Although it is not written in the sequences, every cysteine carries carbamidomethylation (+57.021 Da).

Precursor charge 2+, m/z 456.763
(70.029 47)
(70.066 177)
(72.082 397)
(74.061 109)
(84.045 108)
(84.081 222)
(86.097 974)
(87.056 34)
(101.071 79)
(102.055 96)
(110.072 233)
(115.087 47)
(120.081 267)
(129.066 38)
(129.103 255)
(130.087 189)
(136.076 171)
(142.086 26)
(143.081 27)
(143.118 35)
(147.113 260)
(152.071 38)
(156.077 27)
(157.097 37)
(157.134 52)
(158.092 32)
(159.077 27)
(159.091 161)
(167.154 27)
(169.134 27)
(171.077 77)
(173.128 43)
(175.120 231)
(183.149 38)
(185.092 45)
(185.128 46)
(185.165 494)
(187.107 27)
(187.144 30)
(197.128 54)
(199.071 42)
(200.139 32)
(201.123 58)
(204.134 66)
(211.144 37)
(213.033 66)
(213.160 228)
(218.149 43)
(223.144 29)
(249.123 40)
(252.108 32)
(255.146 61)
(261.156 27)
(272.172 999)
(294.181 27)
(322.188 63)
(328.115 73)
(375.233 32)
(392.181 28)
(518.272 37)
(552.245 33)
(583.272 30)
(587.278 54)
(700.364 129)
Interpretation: IVLAEDPR
Reliability: 0.95
Elemental formula: C40H69N11O13; Calculated mass: 911.5076 Da; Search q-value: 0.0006; Protein: Minor tail protein (rexd-1, Q9N412); Residues: 231-238; Precursor neutral mass: 911.511 Da
Marked peaks: 70.066 (Imm-P), 72.082 (Imm-V), 84.045 (Imm-E-H2O), 86.097 (Imm-L/I), 102.055 (Imm-E), 157.134 (internal LA-CO), 158.092 (y1-NH3), 175.120 (y1), 185.128 (internal LA), 185.165 (a2), 213.160 (b2), 255.146 (y2-NH3), 272.172 (y2), 587.278 (y5), 700.364 (y6)

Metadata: Organisms in this study: Caenorhabditis elegans and Homo sapiens. The peptides result from digestion with trypsin. The peptide ions were fragmented by HCD; the mass spectrometer was Q Exactive HF.